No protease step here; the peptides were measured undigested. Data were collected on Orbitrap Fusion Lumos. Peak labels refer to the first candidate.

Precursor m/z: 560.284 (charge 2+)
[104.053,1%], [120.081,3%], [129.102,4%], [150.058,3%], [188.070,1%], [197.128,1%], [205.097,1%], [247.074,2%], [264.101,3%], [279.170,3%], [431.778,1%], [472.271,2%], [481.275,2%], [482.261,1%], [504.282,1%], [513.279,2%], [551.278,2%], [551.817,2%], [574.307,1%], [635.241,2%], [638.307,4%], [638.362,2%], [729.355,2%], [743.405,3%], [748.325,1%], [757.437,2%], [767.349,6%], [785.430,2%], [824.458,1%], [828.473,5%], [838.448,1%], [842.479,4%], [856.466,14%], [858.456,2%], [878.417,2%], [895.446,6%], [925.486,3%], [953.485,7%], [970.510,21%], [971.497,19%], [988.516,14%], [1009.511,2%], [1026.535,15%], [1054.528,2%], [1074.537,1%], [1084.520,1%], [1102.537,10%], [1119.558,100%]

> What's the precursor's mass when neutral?
1118.553 Da; that is (m/z − 1.00728) times 2.

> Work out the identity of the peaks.
150.06,y1
264.10,y2
638.31,y5
767.35,y6
895.45,y7
482.26,b4
638.36,b5
785.43,b6
856.47,b7
970.51,b8
247.07,y2-17
878.42,y7-17
838.45,b7-18
953.49,b8-17
197.13,a2
757.44,a6
828.47,a7
551.28,precursor-18(2+)
1119.56,precursor
104.05,imm M
120.08,imm F

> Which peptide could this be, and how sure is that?
(-17.03)-QLKERFANM (99%)

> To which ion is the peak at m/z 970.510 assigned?
m/z 970.510 corresponds to b8, i.e. the first 8 residues (QLKERFAN), charge 1+.

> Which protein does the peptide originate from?
Histone-lysine N-methyltransferase, H3 lysine-79 specific (DOT1L, Q8TEK3), residues 252 to 260.

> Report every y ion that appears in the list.
y1, y2, y5, y6 and y7.